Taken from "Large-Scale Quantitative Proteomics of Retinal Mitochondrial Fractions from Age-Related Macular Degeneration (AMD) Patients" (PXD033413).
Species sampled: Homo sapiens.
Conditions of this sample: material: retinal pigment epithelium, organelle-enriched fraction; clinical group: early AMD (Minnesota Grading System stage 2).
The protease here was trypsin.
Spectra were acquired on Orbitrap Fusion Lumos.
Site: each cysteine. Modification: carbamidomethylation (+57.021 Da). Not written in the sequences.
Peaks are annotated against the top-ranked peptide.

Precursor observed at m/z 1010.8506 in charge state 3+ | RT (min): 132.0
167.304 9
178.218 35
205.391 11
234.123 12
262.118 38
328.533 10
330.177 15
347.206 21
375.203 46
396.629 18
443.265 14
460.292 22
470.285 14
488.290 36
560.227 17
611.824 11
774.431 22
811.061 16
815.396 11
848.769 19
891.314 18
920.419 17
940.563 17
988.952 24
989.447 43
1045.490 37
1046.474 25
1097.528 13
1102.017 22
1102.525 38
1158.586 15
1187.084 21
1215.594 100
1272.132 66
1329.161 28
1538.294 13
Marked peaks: 234.123 = a3; 262.118 = b3; 347.206 = a4; 375.203 = b4; 460.292 = a5; 470.285 = b5-H2O; 488.290 = b5; 774.431 = y8; 920.419 = y17++; 988.952 = y18++; 989.447 = y18++ isotope; 1045.490 = y19++; 1102.017 = y20++; 1102.525 = y20++ isotope; 1158.586 = y21++; 1187.084 = y22++; 1215.594 = y23++; 1272.132 = y24++
Candidate peptides: {"GGFLLLGGLLLHCCACGAVMRPPPGPGPR": "90%"}
Calculated monoisotopic mass: 3029.5336 Da
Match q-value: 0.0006
Protein: Monocarboxylate transporter 3 (SLC16A8, O95907)
Location: 175-203
Species: Homo sapiens
Observed mass: 3029.530 Da
Order not fixed by the main ion series: G1-F3, C13-R21, P22-R29